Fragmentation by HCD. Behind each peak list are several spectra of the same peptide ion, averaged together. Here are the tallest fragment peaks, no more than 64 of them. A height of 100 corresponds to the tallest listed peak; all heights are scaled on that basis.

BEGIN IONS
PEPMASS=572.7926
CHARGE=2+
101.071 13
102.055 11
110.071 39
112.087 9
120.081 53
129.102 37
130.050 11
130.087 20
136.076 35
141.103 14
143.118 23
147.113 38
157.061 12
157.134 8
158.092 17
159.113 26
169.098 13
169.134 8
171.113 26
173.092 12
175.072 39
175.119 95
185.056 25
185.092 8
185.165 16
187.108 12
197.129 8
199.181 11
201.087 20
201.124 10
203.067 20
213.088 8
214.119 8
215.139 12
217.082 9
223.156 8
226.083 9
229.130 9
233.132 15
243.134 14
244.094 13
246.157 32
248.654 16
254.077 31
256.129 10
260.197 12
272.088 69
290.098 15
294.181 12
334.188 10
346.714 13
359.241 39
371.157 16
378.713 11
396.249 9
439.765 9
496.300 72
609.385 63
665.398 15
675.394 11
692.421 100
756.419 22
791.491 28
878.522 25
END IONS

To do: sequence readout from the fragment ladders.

The neutral mass is 1143.571 Da for the 2+ precursor at m/z 572.7926.

y ions: C-terminus first, starting mass water plus a proton (19.018):
y1 175.119: +156.101 = R
y2 246.157: +71.038 = A
y3 359.241: +113.084 = L/I
y4 496.300: +137.059 = H
y5 609.385: +113.085 = L/I
y6 756.419: +147.034 = M(+15.99)
The gap from the last y ion to the whole peptide (MH+) is 388.16, which corresponds to residues left unassigned

b series from the N-terminal end, starting value H+ (1.007):
b2 203.067: +202.060 = a gap that fits A + M, or C + V, or D + S (order open)
b3 290.098: +87.031 = S

Across the two ladders, b 290.098 to the complement of y 756.419: 99.07 = V

Putting the steps together: <202.060>SVM(ox)LHLAR. This is not a full sequence. Mass does not tell L from I, so L stands for either.

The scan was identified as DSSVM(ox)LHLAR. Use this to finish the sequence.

Gap 202.060 -> DS (202.059)
Total: 1143.571 Da calculated, 1143.571 Da from the precursor.

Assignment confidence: 99%
Fragment matches: 110.07 (immonium H), 112.09 (immonium R-NH3), 158.09 (y1-NH3), 159.11 (internal-SV-CO), 169.10 (internal-SV-H2O), 175.07 (a2), 175.12 (y1), 185.06 (b2-H2O), 187.11 (internal-SV), 203.07 (b2), 229.13 (y2-NH3), 246.16 (y2), 272.09 (b3-H2O), 290.10 (b3), 346.71 (y6-CH4SO²⁺), 359.24 (y3), 371.16 (b4-H2O), 378.71 (y6²⁺), 496.30 (y4), 609.39 (y5), 692.42 (y6-CH4SO), 756.42 (y6), 791.49 (y7-CH4SO), 878.52 (y8-CH4SO)